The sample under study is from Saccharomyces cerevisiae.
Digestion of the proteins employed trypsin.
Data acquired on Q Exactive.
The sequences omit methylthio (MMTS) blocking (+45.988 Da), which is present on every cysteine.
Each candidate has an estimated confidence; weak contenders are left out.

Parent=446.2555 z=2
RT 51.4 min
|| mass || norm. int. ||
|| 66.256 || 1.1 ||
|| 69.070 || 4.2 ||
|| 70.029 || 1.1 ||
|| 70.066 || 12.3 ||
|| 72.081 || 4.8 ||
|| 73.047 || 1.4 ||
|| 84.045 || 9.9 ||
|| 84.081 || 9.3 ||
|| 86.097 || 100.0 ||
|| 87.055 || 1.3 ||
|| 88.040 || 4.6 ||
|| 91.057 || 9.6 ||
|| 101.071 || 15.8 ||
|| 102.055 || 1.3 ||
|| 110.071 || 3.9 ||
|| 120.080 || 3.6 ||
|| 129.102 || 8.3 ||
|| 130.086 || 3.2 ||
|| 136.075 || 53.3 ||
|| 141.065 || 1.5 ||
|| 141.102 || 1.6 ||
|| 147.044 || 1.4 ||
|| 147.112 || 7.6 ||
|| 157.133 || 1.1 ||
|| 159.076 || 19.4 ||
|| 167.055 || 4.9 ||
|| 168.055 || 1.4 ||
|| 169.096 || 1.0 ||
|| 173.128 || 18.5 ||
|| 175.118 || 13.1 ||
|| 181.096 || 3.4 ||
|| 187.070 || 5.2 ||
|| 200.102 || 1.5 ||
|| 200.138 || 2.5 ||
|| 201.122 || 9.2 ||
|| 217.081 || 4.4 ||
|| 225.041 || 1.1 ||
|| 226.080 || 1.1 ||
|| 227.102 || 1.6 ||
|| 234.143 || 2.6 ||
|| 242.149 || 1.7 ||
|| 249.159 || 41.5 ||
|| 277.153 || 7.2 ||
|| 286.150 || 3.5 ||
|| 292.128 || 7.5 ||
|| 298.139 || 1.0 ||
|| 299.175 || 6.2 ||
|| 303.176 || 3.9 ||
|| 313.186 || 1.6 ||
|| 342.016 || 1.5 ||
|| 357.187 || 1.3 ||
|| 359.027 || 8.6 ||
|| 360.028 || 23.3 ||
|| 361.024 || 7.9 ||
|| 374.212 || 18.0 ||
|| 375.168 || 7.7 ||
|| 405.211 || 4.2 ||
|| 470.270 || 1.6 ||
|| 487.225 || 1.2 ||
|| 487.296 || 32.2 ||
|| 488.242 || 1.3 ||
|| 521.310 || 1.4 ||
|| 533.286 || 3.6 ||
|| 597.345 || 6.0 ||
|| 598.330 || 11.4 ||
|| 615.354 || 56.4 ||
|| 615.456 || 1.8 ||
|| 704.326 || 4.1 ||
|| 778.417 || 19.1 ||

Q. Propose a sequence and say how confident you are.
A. IYQLAQR (99%)

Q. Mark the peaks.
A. 86.097 (imm L/I), 615.354 (y5), 136.075 (imm Y), 249.159 (a2), 487.296 (y4), 778.417 (y6), 374.212 (y3), 101.071 (imm Q), 175.118 (y1), 598.330 (y5-17), 84.045 (imm Q-17), 292.128 (internal YQ), 277.153 (b2), 405.211 (b3), 303.176 (y2), 286.150 (y2-17), 242.149 (internal QL), 313.186 (internal QLA), 470.270 (y4-17), 200.102 (internal AQ), 357.187 (y3-17)

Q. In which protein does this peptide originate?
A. Aromatic amino acid aminotransferase 2 (ARO9, P38840), residues 246 to 252.

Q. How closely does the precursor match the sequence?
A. The theoretical m/z is 446.2560, which gives an error of -1.1 ppm.